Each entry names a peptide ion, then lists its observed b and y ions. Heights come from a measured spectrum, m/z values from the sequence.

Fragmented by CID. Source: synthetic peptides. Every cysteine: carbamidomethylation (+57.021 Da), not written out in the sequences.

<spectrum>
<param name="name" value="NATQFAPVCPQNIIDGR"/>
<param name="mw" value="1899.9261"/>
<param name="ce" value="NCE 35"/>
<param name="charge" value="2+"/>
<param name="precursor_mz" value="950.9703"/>
<mz>347.167 415.194 456.749 460.251 536.764 562.262 573.336 633.299 634.824 670.343 687.378 730.352 743.877 807.906 815.437 829.420 912.490 989.451 1072.520 1086.504 1171.589 1214.562 1268.642 1328.605 1339.679 1441.689 1486.747 1554.773 1614.806 1669.800 1715.853 1726.822</mz>
<intensity>284 89 28 435 47 594 188 2057 589 299 298 128 95 242 106 837 2219 743 2295 19 168 154 9999 120 2163 478 757 362 101 389 12 62</intensity>
<annotation>"y3" "b4" "y8++" "y4" "y9++" "b5" "y5" "b6" "y11++" "y12++" "y6" "b7" "y13++" "y14++" "y7" "b8" "y8" "b9" "y9" "b10" "y10" "b11" "y11" "b12" "y12" "b13" "y13" "b14" "y14" "b15" "y15" "b16"</annotation>
</spectrum>

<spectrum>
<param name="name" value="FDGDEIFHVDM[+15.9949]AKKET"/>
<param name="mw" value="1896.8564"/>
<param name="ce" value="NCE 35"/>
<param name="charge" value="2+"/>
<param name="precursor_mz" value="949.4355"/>
<mz>320.124 377.203 435.151 469.237 481.206 505.298 564.194 576.335 588.254 611.300 667.842 677.278 697.290 723.371 732.364 761.338 789.877 818.388 824.346 825.385 838.398 875.901 889.906 937.466 961.405 1060.473 1074.525 1175.500 1221.593 1322.536 1334.677 1393.573 1463.720 1521.668 1578.747 1635.768 1778.805</mz>
<intensity>70 1063 351 40 30 366 415 417 82 165 227 555 151 2671 2275 628 195 9999 386 4799 1628 798 7143 812 1104 1916 1824 3230 1728 414 400 736 112 1588 22 33 4</intensity>
<annotation>"b3" "y3" "b4" "y8++" "b8++" "y4" "b5" "y5" "b10++" "y10++" "y11++" "b6" "b12++" "y6" "y12++" "b13++" "y13++" "y14++" "b7" "b14++" "y7" "y15++" "b15++" "y8" "b8" "b9" "y9" "b10" "y10" "b11" "y11" "b12" "y12" "b13" "y13" "y14" "b15"</annotation>
</spectrum>

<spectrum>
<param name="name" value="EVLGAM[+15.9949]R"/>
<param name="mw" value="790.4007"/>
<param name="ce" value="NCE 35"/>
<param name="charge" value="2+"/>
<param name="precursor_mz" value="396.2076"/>
<mz>175.119 225.610 229.118 282.152 322.154 331.686 342.202 393.191 399.224 450.213 470.261 563.297 617.296 662.365</mz>
<intensity>448 32 827 9999 2167 38 316 3 7 9257 71 2746 29 6</intensity>
<annotation>"y1" "y4++" "b2" "y5++" "y2" "y6++" "b3" "y3" "b4" "y4" "b5" "y5" "b6" "y6"</annotation>
</spectrum>

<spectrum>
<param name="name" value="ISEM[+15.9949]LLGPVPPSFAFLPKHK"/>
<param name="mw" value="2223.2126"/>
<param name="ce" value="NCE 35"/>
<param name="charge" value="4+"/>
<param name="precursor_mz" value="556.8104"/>
<mz>170.445 201.123 208.139 255.163 284.172 329.864 330.166 358.875 385.240 391.226 412.267 423.577 456.599 477.201 488.950 494.292 507.957 537.808 545.652 583.347 586.335 590.285 634.861 675.373 684.395 693.376 703.370 704.383 732.922 760.391 761.432 769.472 817.974 840.509 857.444 874.517 956.512 987.577</mz>
<intensity>14 577 25 110 116 461 461 9 144 24 20 4543 1069 472 9931 143 9311 833 992 146 700 2676 9999 418 842 67 4189 1686 5869 2837 9066 172 231 12 123 25 975 10</intensity>
<annotation>"y4+++" "b2" "y5+++" "y4++" "y2" "y8+++" "b3" "y9+++" "y6++" "y10+++" "y3" "y11+++" "y12+++" "b4" "y13+++" "y8++" "y14+++" "y9++" "y15+++" "y16+++" "y10++" "b5" "y11++" "y18+++" "y12++" "b19+++" "b6" "y19+++" "y13++" "b7" "y14++" "y6" "y15++" "y7" "b8" "y16++" "b9" "y8"</annotation>
</spectrum>

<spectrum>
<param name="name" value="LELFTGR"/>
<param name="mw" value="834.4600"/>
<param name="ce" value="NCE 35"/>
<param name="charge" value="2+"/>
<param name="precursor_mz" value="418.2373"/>
<mz>175.119 232.140 243.134 297.174 333.188 356.218 361.695 480.257 503.286 593.341 604.334 661.356 722.383</mz>
<intensity>45 174 5273 255 1905 1223 36 2820 693 9999 71 27 451</intensity>
<annotation>"y1" "y2" "b2" "y5++" "y3" "b3" "y6++" "y4" "b4" "y5" "b5" "b6" "y6"</annotation>
</spectrum>

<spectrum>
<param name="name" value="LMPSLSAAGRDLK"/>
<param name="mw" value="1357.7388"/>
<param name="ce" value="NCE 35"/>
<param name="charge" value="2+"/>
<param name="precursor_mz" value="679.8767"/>
<mz>245.132 260.197 330.195 342.185 375.224 409.230 429.217 465.772 492.768 509.288 531.325 542.301 550.282 557.814 588.346 606.824 623.335 629.333 659.383 700.370 730.421 771.407 817.453 828.428 930.537 984.530 1017.569 1099.556 1114.621 1212.641 1245.662</mz>
<intensity>275 959 18 19 74 58 81 144 27 147 245 119 173 9999 397 192 511 94 362 308 375 69 734 4868 168 112 126 2204 1191 576 7</intensity>
<annotation>"b2" "y2" "y6++" "b3" "y3" "y8++" "b4" "y9++" "b10++" "y10++" "y4" "b5" "b11++" "y11++" "y5" "b12++" "y12++" "b6" "y6" "b7" "y7" "b8" "y8" "b9" "y9" "b10" "y10" "b11" "y11" "b12" "y12"</annotation>
</spectrum>

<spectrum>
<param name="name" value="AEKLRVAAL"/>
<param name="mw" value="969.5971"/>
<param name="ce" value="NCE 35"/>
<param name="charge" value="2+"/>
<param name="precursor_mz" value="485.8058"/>
<mz>132.102 201.087 203.139 221.637 265.176 274.176 299.687 329.182 349.221 373.245 384.740 385.766 420.259 442.266 450.287 529.346 598.367 642.430 697.436 768.473 770.525 839.510 899.567</mz>
<intensity>1 1360 1017 1 2 139 177 404 440 227 1941 9999 6352 1411 1110 2907 985 5678 1029 2119 2829 1251 52</intensity>
<annotation>"y1" "b2" "y2" "b4++" "y5++" "y3" "b5++" "b3" "b6++" "y4" "b7++" "y7++" "b8++" "b4" "y8++" "y5" "b5" "y6" "b6" "b7" "y7" "b8" "y8"</annotation>
</spectrum>

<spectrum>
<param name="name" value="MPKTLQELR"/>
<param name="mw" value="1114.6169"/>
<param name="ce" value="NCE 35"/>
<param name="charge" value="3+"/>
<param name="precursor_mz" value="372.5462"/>
<mz>175.119 209.126 229.101 273.156 286.167 288.203 350.197 380.222 414.718 417.246 444.269 458.243 471.260 492.795 545.304 571.327 658.388 699.386 759.436 828.428 887.531</mz>
<intensity>24 6 16 29 32 151 71 1 41 193 276 6 7 9999 68 23 14 7 95 2 1</intensity>
<annotation>"y1" "y3++" "b2" "y4++" "b5++" "y2" "b6++" "y6++" "b7++" "y3" "y7++" "b4" "b8++" "y8++" "y4" "b5" "y5" "b6" "y6" "b7" "y7"</annotation>
</spectrum>

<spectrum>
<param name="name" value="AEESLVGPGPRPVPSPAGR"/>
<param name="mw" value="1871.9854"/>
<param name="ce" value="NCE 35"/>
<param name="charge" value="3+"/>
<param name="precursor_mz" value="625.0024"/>
<mz>201.087 232.140 244.135 303.178 330.130 342.195 400.230 417.162 487.262 517.299 530.246 545.809 547.285 584.315 594.336 622.847 645.346 672.381 683.383 686.336 728.923 737.388 772.439 780.436 783.388 785.915 821.433 836.960 840.410 849.944 901.481 936.537 1033.590 1090.612 1093.564 1190.616 1289.685</mz>
<intensity>522 197 503 92 516 209 510 396 405 784 2492 992 1012 1537 5834 78 683 9999 552 2020 1727 803 2093 1046 557 527 368 5112 479 946 388 150 48 49 198 74 54</intensity>
<annotation>"b2" "y2" "y5++" "y3" "b3" "y7++" "y4" "b4" "y5" "y10++" "b5" "y11++" "b11++" "y6" "y12++" "y13++" "b13++" "y14++" "y7" "b7" "y15++" "b15++" "y16++" "y8" "b8" "b16++" "b17++" "y17++" "b9" "b18++" "y18++" "y9" "y10" "y11" "b11" "b12" "b13"</annotation>
</spectrum>

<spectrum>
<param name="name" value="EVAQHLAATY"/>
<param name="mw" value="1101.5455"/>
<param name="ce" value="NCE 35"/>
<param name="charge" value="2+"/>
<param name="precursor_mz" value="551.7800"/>
<mz>182.081 229.118 283.129 283.140 300.155 338.177 354.166 375.201 402.206 410.719 425.203 428.214 461.243 487.259 538.287 565.273 675.346 678.357 749.394 803.405 820.431 874.442 921.479 973.510</mz>
<intensity>4289 366 1780 1780 418 3178 1122 196 358 501 1222 469 9999 892 882 230 1418 1575 807 472 1116 470 3735 75</intensity>
<annotation>"y1" "b2" "y2" "b5++" "b3" "y6++" "y3" "b7++" "y7++" "b8++" "y4" "b4" "b9++" "y9++" "y5" "b5" "y6" "b6" "b7" "y7" "b8" "y8" "b9" "y9"</annotation>
</spectrum>

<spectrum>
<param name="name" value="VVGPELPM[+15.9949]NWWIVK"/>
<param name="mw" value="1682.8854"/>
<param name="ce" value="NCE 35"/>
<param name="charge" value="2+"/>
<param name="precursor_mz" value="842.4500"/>
<mz>246.181 256.166 353.218 359.265 482.261 545.281 545.345 595.345 601.823 666.344 692.398 714.871 731.424 743.382 792.916 845.467 953.476 992.502 1089.555 1139.555 1202.639 1325.635 1331.682 1428.734 1438.719 1485.756 1537.787</mz>
<intensity>79 35 10 270 187 892 892 1810 269 39 58 3213 275 6269 763 48 76 169 9999 352 1042 322 122 154 389 510 380</intensity>
<annotation>"y2" "b3" "b4" "y3" "b5" "y8++" "y4" "b6" "y9++" "y10++" "b7" "y11++" "y5" "y12++" "y13++" "y6" "b9" "y7" "y8" "b10" "y9" "b11" "y10" "y11" "b12" "y12" "b13"</annotation>
</spectrum>

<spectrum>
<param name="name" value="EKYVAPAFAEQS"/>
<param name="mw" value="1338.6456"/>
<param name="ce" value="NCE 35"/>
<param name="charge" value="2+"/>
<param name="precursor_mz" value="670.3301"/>
<mz>234.108 258.145 344.687 363.151 380.205 421.208 434.188 453.740 489.258 520.277 553.779 581.257 591.314 605.809 617.809 652.294 688.366 749.346 759.404 820.384 906.472 919.452 977.509 1082.515 1106.552 1210.610 1234.610</mz>
<intensity>248 499 6 197 13 216 607 18 44 1792 241 681 3239 65 1322 1022 108 9999 458 4733 1416 329 779 916 856 5 16</intensity>
<annotation>"y2" "b2" "b6++" "y3" "b7++" "b3" "y4" "b8++" "b9++" "b4" "b10++" "y5" "b5" "y11++" "b11++" "y6" "b6" "y7" "b7" "y8" "b8" "y9" "b9" "y10" "b10" "y11" "b11"</annotation>
</spectrum>